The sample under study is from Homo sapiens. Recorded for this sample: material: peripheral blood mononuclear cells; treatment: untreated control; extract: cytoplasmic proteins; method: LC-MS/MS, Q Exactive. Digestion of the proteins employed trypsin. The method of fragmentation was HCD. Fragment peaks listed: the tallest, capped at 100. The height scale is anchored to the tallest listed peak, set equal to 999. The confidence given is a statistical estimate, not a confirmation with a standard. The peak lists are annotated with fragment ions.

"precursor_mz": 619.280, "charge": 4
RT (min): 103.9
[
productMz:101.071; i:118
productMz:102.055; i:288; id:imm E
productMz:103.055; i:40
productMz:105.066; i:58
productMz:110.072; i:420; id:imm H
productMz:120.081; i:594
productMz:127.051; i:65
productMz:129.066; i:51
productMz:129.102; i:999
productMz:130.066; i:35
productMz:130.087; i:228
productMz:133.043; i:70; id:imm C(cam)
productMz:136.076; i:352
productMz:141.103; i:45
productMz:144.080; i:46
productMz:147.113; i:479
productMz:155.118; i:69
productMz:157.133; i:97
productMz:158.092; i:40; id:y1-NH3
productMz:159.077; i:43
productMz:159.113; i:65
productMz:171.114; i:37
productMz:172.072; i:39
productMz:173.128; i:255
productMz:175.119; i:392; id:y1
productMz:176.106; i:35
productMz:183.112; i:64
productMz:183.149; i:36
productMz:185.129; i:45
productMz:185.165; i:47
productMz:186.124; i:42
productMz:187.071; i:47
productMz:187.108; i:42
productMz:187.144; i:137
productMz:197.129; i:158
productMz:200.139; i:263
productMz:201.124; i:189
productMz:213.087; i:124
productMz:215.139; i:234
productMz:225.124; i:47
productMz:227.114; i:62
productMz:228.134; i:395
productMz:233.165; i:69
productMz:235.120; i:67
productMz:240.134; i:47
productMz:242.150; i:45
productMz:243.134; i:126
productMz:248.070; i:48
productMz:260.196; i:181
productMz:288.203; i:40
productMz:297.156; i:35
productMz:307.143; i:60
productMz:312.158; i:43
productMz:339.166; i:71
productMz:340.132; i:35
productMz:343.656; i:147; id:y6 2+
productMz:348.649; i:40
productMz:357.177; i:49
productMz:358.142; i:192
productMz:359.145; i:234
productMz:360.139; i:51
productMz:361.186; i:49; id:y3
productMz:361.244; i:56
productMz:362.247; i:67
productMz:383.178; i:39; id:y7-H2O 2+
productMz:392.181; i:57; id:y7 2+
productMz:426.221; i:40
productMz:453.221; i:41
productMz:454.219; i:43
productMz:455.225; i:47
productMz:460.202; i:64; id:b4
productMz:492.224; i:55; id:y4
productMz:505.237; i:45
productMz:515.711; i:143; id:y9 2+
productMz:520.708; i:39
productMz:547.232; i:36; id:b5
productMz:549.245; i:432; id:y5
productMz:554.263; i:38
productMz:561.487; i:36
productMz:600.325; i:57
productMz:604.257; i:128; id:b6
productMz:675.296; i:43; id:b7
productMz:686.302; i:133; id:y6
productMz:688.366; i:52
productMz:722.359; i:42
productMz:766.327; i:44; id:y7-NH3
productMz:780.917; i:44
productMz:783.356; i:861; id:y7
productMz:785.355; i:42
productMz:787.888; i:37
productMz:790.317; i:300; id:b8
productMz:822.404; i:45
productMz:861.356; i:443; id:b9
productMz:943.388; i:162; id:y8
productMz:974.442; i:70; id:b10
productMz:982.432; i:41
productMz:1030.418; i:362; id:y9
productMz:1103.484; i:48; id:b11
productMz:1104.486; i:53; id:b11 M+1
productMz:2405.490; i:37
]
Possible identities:
1. KSEDSGADALELN(deam)LSC(cam)PHGMGER (65%)
2. KSEDSGADALELNLSC(cam)PHGMGER isolated at M+1 (35%)
Source protein: Dihydropyrimidine dehydrogenase [NADP(+)] (DPYD, Q12882)